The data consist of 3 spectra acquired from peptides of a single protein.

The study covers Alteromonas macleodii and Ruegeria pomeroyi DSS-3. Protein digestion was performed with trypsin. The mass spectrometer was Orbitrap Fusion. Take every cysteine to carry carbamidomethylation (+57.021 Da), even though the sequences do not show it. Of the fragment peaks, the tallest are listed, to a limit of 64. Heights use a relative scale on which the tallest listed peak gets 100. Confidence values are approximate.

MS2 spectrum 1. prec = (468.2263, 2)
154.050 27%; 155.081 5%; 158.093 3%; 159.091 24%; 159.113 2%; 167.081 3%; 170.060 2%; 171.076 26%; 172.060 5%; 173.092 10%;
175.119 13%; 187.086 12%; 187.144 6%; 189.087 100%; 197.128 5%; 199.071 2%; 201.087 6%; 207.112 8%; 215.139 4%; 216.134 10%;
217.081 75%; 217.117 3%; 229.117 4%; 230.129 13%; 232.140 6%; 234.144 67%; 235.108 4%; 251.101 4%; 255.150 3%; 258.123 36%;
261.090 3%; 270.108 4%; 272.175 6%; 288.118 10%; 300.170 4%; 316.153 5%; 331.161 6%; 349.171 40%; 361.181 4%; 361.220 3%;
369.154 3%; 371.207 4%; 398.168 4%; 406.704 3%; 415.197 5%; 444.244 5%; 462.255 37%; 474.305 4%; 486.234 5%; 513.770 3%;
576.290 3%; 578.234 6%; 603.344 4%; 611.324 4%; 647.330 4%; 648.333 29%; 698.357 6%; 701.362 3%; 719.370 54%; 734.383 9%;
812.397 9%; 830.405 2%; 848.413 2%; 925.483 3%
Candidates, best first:
* SEAWLDSK, probability 99%
Matched peaks:
154.050 27% <none>; 155.081 5% <none>; 158.093 3% <none>; 159.091 24% <imm W>; 159.113 2% <none>; 167.081 3% <none>; 170.060 2% <none>; 171.076 26% <none>; 172.060 5% <none>; 173.092 10% <int EA-28>;
175.119 13% <none>; 187.086 12% <none>; 187.144 6% <none>; 189.087 100% <a2>; 197.128 5% <none>; 199.071 2% <b2-18>; 201.087 6% <int EA>; 207.112 8% <none>; 215.139 4% <none>; 216.134 10% <y2-18>;
217.081 75% <b2>; 217.117 3% <y2-17>; 229.117 4% <int LD>; 230.129 13% <int AW-28>; 232.140 6% <none>; 234.144 67% <y2>; 235.108 4% <none>; 251.101 4% <none>; 255.150 3% <none>; 258.123 36% <int AW>;
261.090 3% <none>; 270.108 4% <b3-18>; 272.175 6% <int WL-28>; 288.118 10% <b3>; 300.170 4% <int WL>; 316.153 5% <none>; 331.161 6% <y3-18>; 349.171 40% <y3>; 361.181 4% <none>; 361.220 3% <none>;
369.154 3% <none>; 371.207 4% <int AWL>; 398.168 4% <none>; 406.704 3% <none>; 415.197 5% <int WLD>; 444.244 5% <y4-18>; 462.255 37% <y4>; 474.305 4% <none>; 486.234 5% <int AWLD>; 513.770 3% <none>;
576.290 3% <none>; 578.234 6% <none>; 603.344 4% <none>; 611.324 4% <none>; 647.330 4% <none>; 648.333 29% <y5>; 698.357 6% <none>; 701.362 3% <y6-18>; 719.370 54% <y6>; 734.383 9% <none>;
812.397 9% <none>; 830.405 2% <y7-18>; 848.413 2% <y7>; 925.483 3% <none>

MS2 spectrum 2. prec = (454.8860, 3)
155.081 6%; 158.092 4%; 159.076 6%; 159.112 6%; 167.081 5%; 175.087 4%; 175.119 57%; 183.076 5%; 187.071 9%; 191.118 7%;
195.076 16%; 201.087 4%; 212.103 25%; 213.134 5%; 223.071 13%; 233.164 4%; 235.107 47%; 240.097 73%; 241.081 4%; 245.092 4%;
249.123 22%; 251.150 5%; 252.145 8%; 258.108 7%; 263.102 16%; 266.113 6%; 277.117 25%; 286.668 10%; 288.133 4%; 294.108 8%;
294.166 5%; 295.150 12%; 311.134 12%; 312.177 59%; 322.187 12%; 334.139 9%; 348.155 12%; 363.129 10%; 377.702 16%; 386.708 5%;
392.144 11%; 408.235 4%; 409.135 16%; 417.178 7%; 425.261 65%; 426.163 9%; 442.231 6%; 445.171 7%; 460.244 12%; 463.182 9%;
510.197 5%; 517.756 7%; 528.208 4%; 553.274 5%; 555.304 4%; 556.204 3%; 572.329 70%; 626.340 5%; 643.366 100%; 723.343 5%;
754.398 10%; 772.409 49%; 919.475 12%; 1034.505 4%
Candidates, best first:
* EQADFEAFLHR, probability 99%
Matched peaks:
155.081 6% <none>; 158.092 4% <y1-17>; 159.076 6% <int AD-28>; 159.112 6% <none>; 167.081 5% <none>; 175.087 4% <none>; 175.119 57% <y1>; 183.076 5% <int EA-18>; 187.071 9% <int AD>; 191.118 7% <none>;
195.076 16% <none>; 201.087 4% <int EA>; 212.103 25% <none>; 213.134 5% <y3^2>; 223.071 13% <none>; 233.164 4% <none>; 235.107 47% <int DF-28>; 240.097 73% <b2-18>; 241.081 4% <b2-17>; 245.092 4% <none>;
249.123 22% <int FE-28>; 251.150 5% <int LH>; 252.145 8% <none>; 258.108 7% <b2>; 263.102 16% <int DF>; 266.113 6% <none>; 277.117 25% <int FE>; 286.668 10% <y4^2>; 288.133 4% <none>; 294.108 8% <none>;
294.166 5% <y2-18>; 295.150 12% <y2-17>; 311.134 12% <b3-18>; 312.177 59% <y2>; 322.187 12% <y5^2>; 334.139 9% <int ADF>; 348.155 12% <int FEA>; 363.129 10% <none>; 377.702 16% <y6-18^2>; 386.708 5% <y6^2>;
392.144 11% <int DFE>; 408.235 4% <y3-17>; 409.135 16% <none>; 417.178 7% <none>; 425.261 65% <y3>; 426.163 9% <b4-18>; 442.231 6% <none>; 445.171 7% <none>; 460.244 12% <y7^2>; 463.182 9% <int ADFE>;
510.197 5% <none>; 517.756 7% <y8^2>; 528.208 4% <none>; 553.274 5% <y9^2>; 555.304 4% <y4-17>; 556.204 3% <none>; 572.329 70% <y4>; 626.340 5% <y5-17>; 643.366 100% <y5>; 723.343 5% <none>;
754.398 10% <y6-18>; 772.409 49% <y6>; 919.475 12% <y7>; 1034.505 4% <y8>

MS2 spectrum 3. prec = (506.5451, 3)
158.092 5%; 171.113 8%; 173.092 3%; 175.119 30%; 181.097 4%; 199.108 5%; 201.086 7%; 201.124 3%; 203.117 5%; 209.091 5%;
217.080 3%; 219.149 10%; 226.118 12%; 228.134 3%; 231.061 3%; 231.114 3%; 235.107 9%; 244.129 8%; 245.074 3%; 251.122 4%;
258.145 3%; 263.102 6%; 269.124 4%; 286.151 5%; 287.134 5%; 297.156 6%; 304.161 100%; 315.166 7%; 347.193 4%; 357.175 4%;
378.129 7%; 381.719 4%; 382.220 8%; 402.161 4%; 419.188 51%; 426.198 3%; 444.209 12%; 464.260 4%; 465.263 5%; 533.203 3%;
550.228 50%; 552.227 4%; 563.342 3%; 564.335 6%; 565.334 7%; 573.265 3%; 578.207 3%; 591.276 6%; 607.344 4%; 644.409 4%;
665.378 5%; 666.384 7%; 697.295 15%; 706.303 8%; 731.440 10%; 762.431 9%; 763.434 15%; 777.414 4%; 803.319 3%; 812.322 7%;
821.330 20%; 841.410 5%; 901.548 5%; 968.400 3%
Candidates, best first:
* DKAEFDDFMDER, probability 99%
Matched peaks:
158.092 5% <y1-17>; 171.113 8% <none>; 173.092 3% <int AE-28>; 175.119 30% <y1>; 181.097 4% <none>; 199.108 5% <none>; 201.086 7% <int AE>; 201.124 3% <none>; 203.117 5% <none>; 209.091 5% <none>;
217.080 3% <int DE-28>; 219.149 10% <none>; 226.118 12% <b2-18>; 228.134 3% <none>; 231.061 3% <int DD>; 231.114 3% <none>; 235.107 9% <int FD-28>; 244.129 8% <b2>; 245.074 3% <int DE>; 251.122 4% <none>;
258.145 3% <none>; 263.102 6% <int FD>; 269.124 4% <none>; 286.151 5% <y2-18>; 287.134 5% <y2-17>; 297.156 6% <b3-18>; 304.161 100% <y2>; 315.166 7% <b3>; 347.193 4% <none>; 357.175 4% <none>;
378.129 7% <int FDD>; 381.719 4% <none>; 382.220 8% <none>; 402.161 4% <y3-17>; 419.188 51% <y3>; 426.198 3% <b4-18>; 444.209 12% <b4>; 464.260 4% <none>; 465.263 5% <none>; 533.203 3% <y4-17>;
550.228 50% <y4>; 552.227 4% <none>; 563.342 3% <none>; 564.335 6% <none>; 565.334 7% <none>; 573.265 3% <b5-18>; 578.207 3% <none>; 591.276 6% <b5>; 607.344 4% <none>; 644.409 4% <none>;
665.378 5% <none>; 666.384 7% <none>; 697.295 15% <y5>; 706.303 8% <b6>; 731.440 10% <none>; 762.431 9% <none>; 763.434 15% <none>; 777.414 4% <none>; 803.319 3% <b7-18>; 812.322 7% <y6>;
821.330 20% <b7>; 841.410 5% <none>; 901.548 5% <none>; 968.400 3% <b8>

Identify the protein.
DUF2852 domain-containing protein (SPO2567, Q5LQC5, Ruegeria pomeroyi).

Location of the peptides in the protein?
SEAWLDSK (20-27), EQADFEAFLHR (101-111), DKAEFDDFMDER (117-128).

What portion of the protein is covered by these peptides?
Covered residues: 31/149 (21%).